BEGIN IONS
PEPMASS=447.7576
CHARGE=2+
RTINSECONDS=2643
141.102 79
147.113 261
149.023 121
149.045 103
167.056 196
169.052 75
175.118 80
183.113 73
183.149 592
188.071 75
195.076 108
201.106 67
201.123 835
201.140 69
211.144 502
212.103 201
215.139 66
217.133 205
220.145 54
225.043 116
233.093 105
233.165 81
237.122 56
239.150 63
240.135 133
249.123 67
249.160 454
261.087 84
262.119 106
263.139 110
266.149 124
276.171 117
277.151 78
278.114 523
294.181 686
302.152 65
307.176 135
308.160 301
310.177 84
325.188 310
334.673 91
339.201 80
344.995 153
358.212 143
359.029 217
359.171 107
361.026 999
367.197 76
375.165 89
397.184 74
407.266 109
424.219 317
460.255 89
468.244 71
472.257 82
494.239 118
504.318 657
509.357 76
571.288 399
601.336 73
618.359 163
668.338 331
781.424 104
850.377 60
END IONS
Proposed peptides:
1) IYNPLFK, 0.99
Mods: none; Chemical formula: C45H67N9O10; Share of listed intensity explained: 27%; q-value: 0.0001; Protein match: glutamine--tRNA ligase (MMYC01_209949, A0A175VT20); Protein positions: 525-531; Observed mass: 893.501 Da; Residues the ladder does not order: none
Fragment matches: y1 147.113, a2 249.160, y2-H2O 276.171, y2 294.181, int(NPL) 325.188, int(PLF) 358.212, int(YNP) 375.165, y3 407.266, int(NPLF) 472.257, y4 504.318, b5 601.336, y5 618.359, y6 781.424
Likely co-fragmented peptide: DLPFGGYK (2+), giving y2 310.177, y3 367.197, y4 424.219, y5 571.288, y6 668.338

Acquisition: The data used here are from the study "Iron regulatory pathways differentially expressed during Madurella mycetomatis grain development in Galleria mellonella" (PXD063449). The specimen is from Madurella mycetomatis. Conditions of this sample: strain: MM55; material: mycelia; treatment: iron limitation; time: 7 days; medium: iron-deplete yeast nitrogen base with glucose and glutamine, pH 6.5; extract: SDS lysate, FASP tryptic digest. Cleaved with trypsin. The spectra come from Q Exactive, and fragmentation was by HCD.